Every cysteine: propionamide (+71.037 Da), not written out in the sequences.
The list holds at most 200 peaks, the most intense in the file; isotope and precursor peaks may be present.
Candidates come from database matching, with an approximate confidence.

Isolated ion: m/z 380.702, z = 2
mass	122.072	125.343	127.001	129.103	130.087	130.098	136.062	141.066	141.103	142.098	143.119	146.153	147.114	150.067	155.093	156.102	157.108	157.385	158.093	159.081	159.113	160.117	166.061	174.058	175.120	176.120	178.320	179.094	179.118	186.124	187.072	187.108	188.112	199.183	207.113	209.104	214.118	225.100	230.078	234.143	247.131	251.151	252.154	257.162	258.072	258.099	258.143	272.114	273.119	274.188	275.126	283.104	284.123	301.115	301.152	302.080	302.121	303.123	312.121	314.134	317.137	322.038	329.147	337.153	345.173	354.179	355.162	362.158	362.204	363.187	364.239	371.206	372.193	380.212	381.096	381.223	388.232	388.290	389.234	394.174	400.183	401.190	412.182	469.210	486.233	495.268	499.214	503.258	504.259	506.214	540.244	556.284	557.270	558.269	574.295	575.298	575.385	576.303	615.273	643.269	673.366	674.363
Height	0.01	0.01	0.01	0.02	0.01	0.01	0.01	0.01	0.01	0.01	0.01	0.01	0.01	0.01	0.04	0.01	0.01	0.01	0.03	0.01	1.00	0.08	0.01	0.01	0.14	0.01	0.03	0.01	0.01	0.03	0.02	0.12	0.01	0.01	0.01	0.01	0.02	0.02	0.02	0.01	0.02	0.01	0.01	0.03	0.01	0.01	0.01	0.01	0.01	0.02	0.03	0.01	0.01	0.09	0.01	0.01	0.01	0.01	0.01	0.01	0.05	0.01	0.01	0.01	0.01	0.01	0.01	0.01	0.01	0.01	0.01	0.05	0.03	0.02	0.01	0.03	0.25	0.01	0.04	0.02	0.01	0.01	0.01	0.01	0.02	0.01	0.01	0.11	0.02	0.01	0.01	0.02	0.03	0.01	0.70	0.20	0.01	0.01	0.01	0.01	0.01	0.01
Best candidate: SVADNVR
Conf.: 99%
Close rivals: nothing close
Modified residues: none; Calculated mass: 759.3875 Da; Termini: one end was not made by the enzyme
Fragment assignments: 175.120 y1 +R, 274.188 y2 +V, 388.232 y3 +N, 503.258 y4 +D, 574.295 y5 +A, 673.366 y6 +V, 187.108 b2 +SV, 258.143 b3 +A, 157.108 y1-H2O, 158.093 y1-NH3, 257.162 y2-NH3, 371.206 y3-NH3, 486.233 y4-NH3, 556.284 y5-H2O, 557.270 y5-NH3, 355.162 b4-H2O, 469.210 b5-H2O, 159.113 a2, 372.193 precursor-NH3²⁺, 186.124 internal-NV-CO, 187.072 internal-AD, 214.118 internal-NV, 230.078 internal-DN, 301.115 internal-ADN, 329.147 internal-DNV, 400.183 internal-VADN, 160.117 a2+i, 188.112 b2+i, 302.121 internal-ADN+i, 389.234 y3+i, 401.190 internal-VADN+i, 504.259 y4+i, 558.269 y5-NH3+i, 575.298 y5+i, 576.303 y5+2i, 674.363 y6+i

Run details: Sample details: organism: Arabidopsis thaliana; material: recombinant DMC1 protein purified from Escherichia coli; treatment: in vitro ubiquitination assay. Protease used: trypsin. Mass spectrometer: Orbitrap Fusion Lumos.